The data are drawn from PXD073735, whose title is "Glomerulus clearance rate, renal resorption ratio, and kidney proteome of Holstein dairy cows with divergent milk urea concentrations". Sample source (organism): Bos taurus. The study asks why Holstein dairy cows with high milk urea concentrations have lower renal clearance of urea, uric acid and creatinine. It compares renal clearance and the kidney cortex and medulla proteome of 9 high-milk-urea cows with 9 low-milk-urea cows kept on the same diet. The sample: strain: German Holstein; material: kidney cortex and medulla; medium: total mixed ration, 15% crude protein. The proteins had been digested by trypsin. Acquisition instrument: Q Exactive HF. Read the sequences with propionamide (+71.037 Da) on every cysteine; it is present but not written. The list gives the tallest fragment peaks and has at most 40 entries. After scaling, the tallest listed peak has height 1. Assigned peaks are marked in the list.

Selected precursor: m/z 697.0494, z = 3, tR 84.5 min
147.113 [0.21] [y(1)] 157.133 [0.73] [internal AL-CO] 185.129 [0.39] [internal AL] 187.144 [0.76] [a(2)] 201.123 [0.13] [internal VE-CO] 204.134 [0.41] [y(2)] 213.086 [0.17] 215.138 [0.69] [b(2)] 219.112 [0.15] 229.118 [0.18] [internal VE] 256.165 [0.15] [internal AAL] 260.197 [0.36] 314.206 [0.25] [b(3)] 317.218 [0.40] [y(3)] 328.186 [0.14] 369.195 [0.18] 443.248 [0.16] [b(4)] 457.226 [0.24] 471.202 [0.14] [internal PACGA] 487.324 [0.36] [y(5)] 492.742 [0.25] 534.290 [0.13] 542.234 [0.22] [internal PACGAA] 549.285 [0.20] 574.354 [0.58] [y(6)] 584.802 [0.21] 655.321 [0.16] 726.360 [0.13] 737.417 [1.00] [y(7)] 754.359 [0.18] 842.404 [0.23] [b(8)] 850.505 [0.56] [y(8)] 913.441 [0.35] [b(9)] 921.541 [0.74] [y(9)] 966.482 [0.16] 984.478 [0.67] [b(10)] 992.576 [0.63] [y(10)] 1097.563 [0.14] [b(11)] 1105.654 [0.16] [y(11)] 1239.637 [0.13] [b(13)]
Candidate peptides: {"TLVEPACGAALAAIYSGLLGK": 0.99}
Chemical formula: C94H157N23O28S; Calculated mass: 2088.1289 Da; Error: -1.2 ppm; Intensity explained: 80%; Bond coverage: 15 of 20; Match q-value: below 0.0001; Protein: L-serine deaminase (SDSL, A5PKH5); Protein positions: 270-290; Observed mass: 2088.126 Da